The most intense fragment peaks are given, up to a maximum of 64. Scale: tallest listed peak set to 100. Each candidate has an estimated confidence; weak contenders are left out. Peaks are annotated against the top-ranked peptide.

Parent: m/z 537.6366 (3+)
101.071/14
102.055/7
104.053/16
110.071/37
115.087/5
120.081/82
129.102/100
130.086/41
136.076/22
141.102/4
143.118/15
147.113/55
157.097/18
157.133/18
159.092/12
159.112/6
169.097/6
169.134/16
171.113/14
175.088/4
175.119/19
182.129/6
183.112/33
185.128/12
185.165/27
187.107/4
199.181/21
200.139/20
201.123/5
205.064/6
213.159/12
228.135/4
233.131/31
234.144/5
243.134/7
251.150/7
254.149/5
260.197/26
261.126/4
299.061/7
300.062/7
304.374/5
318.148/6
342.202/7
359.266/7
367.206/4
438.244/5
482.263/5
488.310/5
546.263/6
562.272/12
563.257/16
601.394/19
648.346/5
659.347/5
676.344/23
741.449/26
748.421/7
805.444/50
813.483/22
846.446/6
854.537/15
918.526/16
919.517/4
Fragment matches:
- y1, 147.113
- y2, 260.197
- y3, 359.266
- y4, 488.310
- y5, 601.394
- y6, 748.421
- y7, 805.444
- y8, 918.526
- y12+++, 438.244
- b2, 228.135
- b13++, 676.344
- y1-H2O, 129.102
- y1-NH3, 130.086
- y7-CH4SO, 741.449
- y8-CH4SO, 854.537
- y12-NH3++, 648.346
- b6-H2O, 562.272
- b6-NH3, 563.257
- b9-NH3, 846.446
- a1, 101.071
- a2, 200.139
- int(IGM(ox)), 318.148
- int(LEV), 342.202
- E immonium, 102.055
- M immonium, 104.053
- H immonium, 110.071
Proposed sequence: QVASHGIIGM(ox)LEVIK - 99%
Monoisotopic mass: 1609.8862 Da
Explained intensity: 53%
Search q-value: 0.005
Source protein: Uncharacterized protein (PCOR1329_LOCUS59124, A0ABN9VMJ2)
Position in protein: 559-573
Neutral mass: 1609.888 Da

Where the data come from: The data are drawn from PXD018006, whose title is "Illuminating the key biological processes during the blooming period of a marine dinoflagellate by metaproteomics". Organism: Prorocentrum donghaiense. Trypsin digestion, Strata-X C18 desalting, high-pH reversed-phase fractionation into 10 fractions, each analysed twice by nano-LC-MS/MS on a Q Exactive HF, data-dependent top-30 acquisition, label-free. Conditions of this sample: material: cells (field phytoplankton); setting: coastal sea, dinoflagellate bloom area; extract: tryptic peptides, high-pH reversed-phase fraction. Digestion of the proteins employed trypsin. Instrument and fragmentation method: Q Exactive HF, HCD.